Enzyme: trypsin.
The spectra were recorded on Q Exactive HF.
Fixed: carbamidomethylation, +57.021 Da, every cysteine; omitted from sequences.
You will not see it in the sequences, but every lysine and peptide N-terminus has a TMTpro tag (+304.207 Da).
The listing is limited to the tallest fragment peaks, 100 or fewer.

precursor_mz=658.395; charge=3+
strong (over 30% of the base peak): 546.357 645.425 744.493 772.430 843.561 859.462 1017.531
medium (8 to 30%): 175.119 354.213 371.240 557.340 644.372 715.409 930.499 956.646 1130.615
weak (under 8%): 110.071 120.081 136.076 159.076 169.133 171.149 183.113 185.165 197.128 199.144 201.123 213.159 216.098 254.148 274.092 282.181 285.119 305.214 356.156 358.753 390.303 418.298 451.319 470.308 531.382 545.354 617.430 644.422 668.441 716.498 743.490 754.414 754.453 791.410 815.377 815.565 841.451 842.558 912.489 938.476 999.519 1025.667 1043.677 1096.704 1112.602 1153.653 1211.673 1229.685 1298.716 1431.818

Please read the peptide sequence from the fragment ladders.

The precursor appears at m/z 658.395 with charge 3+; its neutral mass is 1972.163 Da.

The y series is read from the C-terminus and starts from water plus a proton (19.018):
y1 175.119: +156.101 = R
y3 371.240: +196.121 = possibly P + V (order not shown)
y4 470.308: +99.068 = V
y5 557.340: +87.032 = S
y6 644.372: +87.032 = S
y7 715.409: +71.037 = A
y8 772.430: +57.021 = G
y9 859.462: +87.032 = S
y10 930.499: +71.037 = A
y11 1017.531: +87.032 = S
y12 1130.615: +113.084 = L/I
y13 1229.685: +99.070 = V
Last y ion to whole peptide (MH+): 743.49 = an open gap

b ions, from the N-terminus, starting at a proton (1.007):
b1 418.298: +417.291 = L/I with the terminal +304.21
b2 546.357: +128.059 = Q
b3 645.425: +99.068 = V
b4 744.493: +99.068 = V
b5 843.561: +99.068 = V
b6 956.646: +113.085 = L/I
b7 1043.677: +87.031 = S

Result: LQVVVLSASGASSV[196.121]R, incomplete where a mass is shown. L stands for leucine or isoleucine, which have the same mass.

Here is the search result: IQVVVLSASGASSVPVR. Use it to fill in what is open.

PV accounts for the 196.121 gap (calc. 196.121).
The whole peptide comes to 1972.164 Da, against 1972.163 measured.

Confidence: 0.99
Labelled peaks: 175.119 y1, 371.240 y3, 470.308 y4, 557.340 y5, 644.372 y6, 715.409 y7, 772.430 y8, 859.462 y9, 930.499 y10, 1017.531 y11, 1130.615 y12, 1229.685 y13, 418.298 b1, 546.357 b2, 645.425 b3, 744.493 b4, 843.561 b5, 956.646 b6, 1043.677 b7, 354.213 y3-NH3, 754.414 y8-H2O, 841.451 y9-H2O, 912.489 y10-H2O, 999.519 y11-H2O, 1112.602 y12-H2O, 1211.673 y13-H2O, 1025.667 b7-H2O, 1096.704 b8-H2O, 390.303 a1, 617.430 a3, 716.498 a4, 815.565 a5, 159.076 int. SA, 169.133 int. VP-CO, 171.149 int. VV-CO, 183.113 int. LS-H2O, 185.165 int. VL-CO, 197.128 int. VP, 199.144 int. VV, 201.123 int. LS, 213.159 int. VL, 216.098 int. ASG, 305.214 tag ion